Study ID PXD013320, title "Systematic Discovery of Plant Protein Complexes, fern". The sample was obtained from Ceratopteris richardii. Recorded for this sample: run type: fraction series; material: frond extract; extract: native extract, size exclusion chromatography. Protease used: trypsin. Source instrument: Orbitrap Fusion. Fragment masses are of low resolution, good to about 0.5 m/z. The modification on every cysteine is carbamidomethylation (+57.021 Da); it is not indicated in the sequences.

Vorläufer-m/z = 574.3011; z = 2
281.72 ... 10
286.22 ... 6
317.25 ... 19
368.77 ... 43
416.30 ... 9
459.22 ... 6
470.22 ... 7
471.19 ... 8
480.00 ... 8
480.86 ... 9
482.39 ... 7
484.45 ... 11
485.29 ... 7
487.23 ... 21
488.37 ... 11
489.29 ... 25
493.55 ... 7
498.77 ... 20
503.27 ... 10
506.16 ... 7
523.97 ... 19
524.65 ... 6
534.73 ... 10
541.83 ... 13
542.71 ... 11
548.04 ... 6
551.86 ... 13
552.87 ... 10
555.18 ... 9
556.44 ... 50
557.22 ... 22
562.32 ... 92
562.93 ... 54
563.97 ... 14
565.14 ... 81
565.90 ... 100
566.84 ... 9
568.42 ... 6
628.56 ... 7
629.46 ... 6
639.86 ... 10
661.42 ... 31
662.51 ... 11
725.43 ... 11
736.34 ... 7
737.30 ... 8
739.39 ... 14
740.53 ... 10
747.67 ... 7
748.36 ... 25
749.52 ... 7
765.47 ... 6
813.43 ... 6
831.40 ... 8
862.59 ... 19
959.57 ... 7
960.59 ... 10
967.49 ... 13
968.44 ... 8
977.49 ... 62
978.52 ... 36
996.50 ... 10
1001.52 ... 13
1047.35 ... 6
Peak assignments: y3 (317.25) | y4 (416.30) | y5 (503.27) | y7 (661.42) | y8 (748.36) | y9 (862.59) | y10 (977.49) | y10^2+ (489.29) | b3 (286.22) | b5 (487.23) | b9 (831.40) | b11 (1001.52) | y10-18 (959.57) | b5-17 (470.22) | b9-18 (813.43) | a5 (459.22) | prec-18^2+ (565.14) | y7 M+1 (662.51) | y8 M+1 (749.52) | y10 M+1 (978.52)
Shortlist: {"AVDNSGTSVGIK": "99%"}
PTMs: none
Precursor mass error: -0.4 ppm
Matched intensity: 36%
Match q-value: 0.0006
From protein: Proteasome subunit alpha type (KP509_09G057400, A0A8T2U885)
Protein's organism: Ceratopteris richardii
Observed mass: 1146.588 Da